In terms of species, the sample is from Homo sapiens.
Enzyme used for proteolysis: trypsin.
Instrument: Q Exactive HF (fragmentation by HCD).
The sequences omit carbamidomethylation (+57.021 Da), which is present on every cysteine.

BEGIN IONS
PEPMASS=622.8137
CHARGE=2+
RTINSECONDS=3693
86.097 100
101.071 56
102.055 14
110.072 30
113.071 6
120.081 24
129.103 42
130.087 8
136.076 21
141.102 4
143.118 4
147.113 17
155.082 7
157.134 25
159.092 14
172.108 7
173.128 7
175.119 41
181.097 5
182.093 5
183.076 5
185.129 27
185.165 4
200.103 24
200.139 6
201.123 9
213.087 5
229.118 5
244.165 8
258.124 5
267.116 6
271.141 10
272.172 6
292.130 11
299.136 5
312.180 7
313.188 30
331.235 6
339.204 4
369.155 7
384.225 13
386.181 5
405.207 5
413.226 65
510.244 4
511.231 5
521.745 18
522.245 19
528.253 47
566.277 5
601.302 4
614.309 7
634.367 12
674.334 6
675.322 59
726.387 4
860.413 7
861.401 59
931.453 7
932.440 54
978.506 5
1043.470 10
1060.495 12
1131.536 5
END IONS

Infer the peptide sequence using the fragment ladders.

With m/z 622.8137 and charge 2+, the precursor has a neutral mass of 1243.613 Da.

The y ladder begins at 19.018 (water plus a proton) and is read from the C-terminus:
y1 175.119: +156.101 = R
y2 312.180: +137.061 = H
y3 413.226: +101.046 = T
y4 528.253: +115.027 = a mass that would fit D
y5 675.322: +147.069 = F
y6 861.401: +186.079 = W
y7 932.440: +71.039 = A
y8 1060.495: +128.055 = Q
y9 1131.536: +71.041 = A
Intact peptide (MH+) less the final y ion: 113.08 = L/I

The b series is read from the N-terminus and starts from a proton (1.007):
b2 185.129: +184.122 = a gap (could be A + L/I, in either order)
b3 313.188: +128.059 = Q
b4 384.225: +71.037 = A

Partial sequence: LAQAWF<gap 115.027>THR. Each L may be isoleucine.

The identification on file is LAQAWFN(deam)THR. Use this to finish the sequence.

115.027 Da is N(deam), whose residues add up to 115.027.
The peptide's calculated mass is 1243.610 Da.

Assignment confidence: very strong
Annotation: L/I immonium (86.10), Q immonium (101.07), H immonium (110.07), F immonium (120.08), a2 (157.13), W immonium (159.09), int AQ-CO (172.11), y1 (175.12), b2 (185.13), int AQ (200.10), int AW (258.12), int AQA (271.14), y2 (312.18), b3 (313.19), b4 (384.23), int QAW (386.18), y3 (413.23), y4-H2O (510.24), y4-NH3 (511.23), y8-H2O++ (521.75), y8-NH3++ (522.25), y4 (528.25), y9++ (566.28), y5 (675.32), y6 (861.40), y7 (932.44), y8-NH3 (1043.47), y8 (1060.50), y9 (1131.54)